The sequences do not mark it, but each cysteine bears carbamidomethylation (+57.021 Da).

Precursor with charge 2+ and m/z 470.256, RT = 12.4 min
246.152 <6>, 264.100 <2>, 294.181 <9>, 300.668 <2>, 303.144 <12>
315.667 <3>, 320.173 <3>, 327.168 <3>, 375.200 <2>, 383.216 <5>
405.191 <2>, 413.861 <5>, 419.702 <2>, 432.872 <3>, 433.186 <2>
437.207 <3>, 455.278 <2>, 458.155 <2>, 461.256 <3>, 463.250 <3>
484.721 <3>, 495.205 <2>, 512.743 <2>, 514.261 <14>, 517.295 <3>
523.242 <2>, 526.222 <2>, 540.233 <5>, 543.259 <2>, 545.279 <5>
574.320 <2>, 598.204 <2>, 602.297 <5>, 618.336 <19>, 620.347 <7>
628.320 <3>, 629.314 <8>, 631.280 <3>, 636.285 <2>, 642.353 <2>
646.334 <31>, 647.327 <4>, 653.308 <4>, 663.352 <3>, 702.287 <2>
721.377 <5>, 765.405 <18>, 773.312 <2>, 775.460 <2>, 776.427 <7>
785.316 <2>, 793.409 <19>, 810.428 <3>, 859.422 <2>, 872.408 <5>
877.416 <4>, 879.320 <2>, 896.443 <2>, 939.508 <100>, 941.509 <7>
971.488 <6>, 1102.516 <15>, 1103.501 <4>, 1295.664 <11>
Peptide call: YRPQTFK
Probability correct: 95%
Modified residues: none
Formula: C44H66N12O11
Theoretical neutral mass: 938.4974 Da
Organism: Flavobacterium johnsoniae
Measured neutral mass: 938.497 Da
Stretches of unproven order: P3-Q4
Assigned peaks: 939.508: precursor; 646.334: b(5); 618.336: a(5); 793.409: b(6); 765.405: a(6); 303.144: b(2)-NH3; 294.181: y(2); 629.314: b(5)-NH3; 620.347: y(5); 776.427: y(6); 545.279: b(4); 628.320: b(5)-H2O; 461.256: precursor-H2O^2+; 327.168: internal PQT; 320.173: b(2)

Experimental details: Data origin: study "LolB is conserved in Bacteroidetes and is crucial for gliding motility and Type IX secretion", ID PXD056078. This sample is of Flavobacterium johnsoniae origin. Protein cleavage by trypsin. Recorded on timsTOF Pro.